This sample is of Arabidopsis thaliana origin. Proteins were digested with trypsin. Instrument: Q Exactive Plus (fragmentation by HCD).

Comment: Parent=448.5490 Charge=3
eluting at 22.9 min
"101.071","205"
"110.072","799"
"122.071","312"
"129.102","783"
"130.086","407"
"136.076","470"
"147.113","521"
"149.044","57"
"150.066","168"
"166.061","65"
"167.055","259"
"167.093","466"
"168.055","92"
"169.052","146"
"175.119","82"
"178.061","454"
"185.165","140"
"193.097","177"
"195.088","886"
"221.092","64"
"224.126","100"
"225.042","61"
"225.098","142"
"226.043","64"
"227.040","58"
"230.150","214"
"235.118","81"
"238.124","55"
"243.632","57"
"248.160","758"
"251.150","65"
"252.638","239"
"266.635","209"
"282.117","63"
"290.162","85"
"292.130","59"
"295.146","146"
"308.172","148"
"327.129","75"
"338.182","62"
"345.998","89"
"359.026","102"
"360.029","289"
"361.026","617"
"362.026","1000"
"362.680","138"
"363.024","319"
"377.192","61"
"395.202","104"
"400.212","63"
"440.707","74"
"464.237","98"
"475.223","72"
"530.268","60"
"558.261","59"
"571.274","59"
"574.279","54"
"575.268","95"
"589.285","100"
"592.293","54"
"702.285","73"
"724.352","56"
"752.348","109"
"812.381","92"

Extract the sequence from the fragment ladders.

The precursor's neutral mass is 1342.625 Da, given m/z 448.5490 and charge 3+.

y series read C-terminus first; origin at water plus a proton (19.018):
y1 147.113: +128.095 = K
y2 248.160: +101.047 = T
y4 464.237: +216.077 = perhaps D + T, or E + S (order unknown)
y5 592.293: +128.056 = Q
y7 812.381: +220.088 = perhaps G + Y (order unknown)
The last y ion falls 531.25 short of MH+, which corresponds to a gap (residues unknown)

b ladder, read from the N-terminal end, beginning with a proton (1.007):
b2 195.088: +194.081 = perhaps G + H (order unknown)
b3 308.172: +113.084 = L/I
b4 395.202: +87.030 = S
b6 589.285: +194.083 = perhaps G + H (order unknown)
b7 752.348: +163.063 = Y

b 395.202 plus y 812.381 differs from the neutral mass plus two protons by 137.06 = H
b 589.285 plus y 812.381 differs from the neutral mass plus two protons by 57.03 = G

So far the sequence reads (194.081 Da)LSHGYQ(216.077 Da)TK, with masses in place of the unread parts. L stands for leucine or isoleucine, which have the same mass.

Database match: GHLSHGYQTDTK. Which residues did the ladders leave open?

194.081 Da is GH, whose residues add up to 194.080.
216.077 Da is TD, whose residues add up to 216.075.
Its calculated mass is 1342.627 Da, and the precursor gives 1342.625.

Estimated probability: 0.99
Matched peaks: 101.071 [imm(Q)] | 110.072 [imm(H)] | 129.102 [y1-H2O] | 130.086 [y1-NH3] | 136.076 [imm(Y)] | 147.113 [y1] | 167.093 [a2] | 193.097 [internal GY-CO] | 195.088 [b2] | 221.092 [internal GY] | 225.098 [internal SH] | 230.150 [y2-H2O] | 248.160 [y2] | 251.150 [internal HL] | 266.635 [b5(2+)] | 290.162 [b3-H2O] | 292.130 [internal YQ] | 295.146 [b6(2+)] | 308.172 [b3] | 338.182 [internal HLS] | 377.192 [b4-H2O] | 395.202 [b4] | 440.707 [b8(2+)] | 464.237 [y4] | 475.223 [y8(2+)] | 571.274 [b6-H2O] | 574.279 [y5-H2O] | 575.268 [y5-NH3] | 589.285 [b6] | 592.293 [y5] | 724.352 [a7] | 752.348 [b7] | 812.381 [y7]